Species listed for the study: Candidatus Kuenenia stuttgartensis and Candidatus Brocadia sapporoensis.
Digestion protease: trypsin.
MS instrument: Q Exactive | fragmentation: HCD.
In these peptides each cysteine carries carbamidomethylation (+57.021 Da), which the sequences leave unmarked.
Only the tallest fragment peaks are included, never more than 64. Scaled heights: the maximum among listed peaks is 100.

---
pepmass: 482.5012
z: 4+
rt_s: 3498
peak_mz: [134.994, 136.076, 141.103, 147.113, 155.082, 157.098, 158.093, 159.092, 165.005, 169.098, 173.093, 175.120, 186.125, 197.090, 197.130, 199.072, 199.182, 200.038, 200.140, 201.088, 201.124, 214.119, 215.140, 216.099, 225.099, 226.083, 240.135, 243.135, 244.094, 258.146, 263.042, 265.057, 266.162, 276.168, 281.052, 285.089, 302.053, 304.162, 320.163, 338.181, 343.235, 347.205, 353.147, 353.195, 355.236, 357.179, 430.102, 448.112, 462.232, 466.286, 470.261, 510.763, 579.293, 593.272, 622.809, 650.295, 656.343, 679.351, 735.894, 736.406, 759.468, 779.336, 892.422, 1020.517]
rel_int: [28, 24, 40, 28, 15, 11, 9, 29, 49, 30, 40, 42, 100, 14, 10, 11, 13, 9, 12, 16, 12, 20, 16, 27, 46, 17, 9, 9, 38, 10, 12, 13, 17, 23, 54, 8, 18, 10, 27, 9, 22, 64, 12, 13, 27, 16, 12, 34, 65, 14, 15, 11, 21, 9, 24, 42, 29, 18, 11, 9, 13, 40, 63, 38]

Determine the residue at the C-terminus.
Arginine (R)

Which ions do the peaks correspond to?
175.12 = y1; 276.17 = y2; 347.21 = y3; 462.23 = y4; 593.27 = y5; 650.30 = y6; 779.34 = y7; 892.42 = y8; 1020.52 = y9; 510.76 = y9²⁺; 579.29 = y10²⁺; 622.81 = y11²⁺; 679.35 = y12²⁺; 735.89 = y13²⁺; 214.12 = b2; 158.09 = y1-NH3; 197.09 = b2-NH3; 186.13 = a2; 338.18 = internal-ISH; 353.20 = internal-SHK; 357.18 = internal-NEI; 470.26 = internal-NEII

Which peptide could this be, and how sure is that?
NVNEIISHKLEGMDATR
How sure: 99%

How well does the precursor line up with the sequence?
The mass error is +6.6 ppm, as the calculated m/z is 482.4980.